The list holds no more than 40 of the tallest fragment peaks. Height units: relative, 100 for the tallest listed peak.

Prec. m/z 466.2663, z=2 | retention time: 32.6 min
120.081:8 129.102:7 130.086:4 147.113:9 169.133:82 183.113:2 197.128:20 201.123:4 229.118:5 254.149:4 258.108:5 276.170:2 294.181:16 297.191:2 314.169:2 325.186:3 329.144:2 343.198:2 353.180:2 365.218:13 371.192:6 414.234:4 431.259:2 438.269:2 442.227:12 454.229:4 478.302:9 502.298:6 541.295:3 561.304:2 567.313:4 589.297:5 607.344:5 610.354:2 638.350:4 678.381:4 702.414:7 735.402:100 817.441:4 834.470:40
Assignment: PVGAELAFK, very strong
Modifications: none
Chemical formula: C44H70N10O12
Precursor mass error: +0.6 ppm
Bond coverage: 8 of 8
Observed mass: 930.518 Da
Cleavage: one end was not made by the enzyme
Residues whose order the peaks leave open: none
Peaks accounted for:
m/z 147.113: y1
m/z 294.181: y2
m/z 365.218: y3
m/z 478.302: y4
m/z 607.344: y5
m/z 678.381: y6
m/z 735.402: y7
m/z 834.470: y8
m/z 197.128: b2
m/z 254.149: b3
m/z 325.186: b4
m/z 454.229: b5
m/z 567.313: b6
m/z 638.350: b7
m/z 129.102: y1-H2O
m/z 130.086: y1-NH3
m/z 276.170: y2-H2O
m/z 817.441: y8-NH3
m/z 169.133: a2
m/z 297.191: a4
m/z 610.354: a7
m/z 258.108: int(GAE)
m/z 314.169: int(AEL)
m/z 371.192: int(GAEL)
m/z 120.081: imm F

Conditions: Experimental condition: run type: standard; material: synthetic tryptic peptide pool. Run on Orbitrap Fusion ETD, fragmented with HCD. The sample consists of synthetic peptides.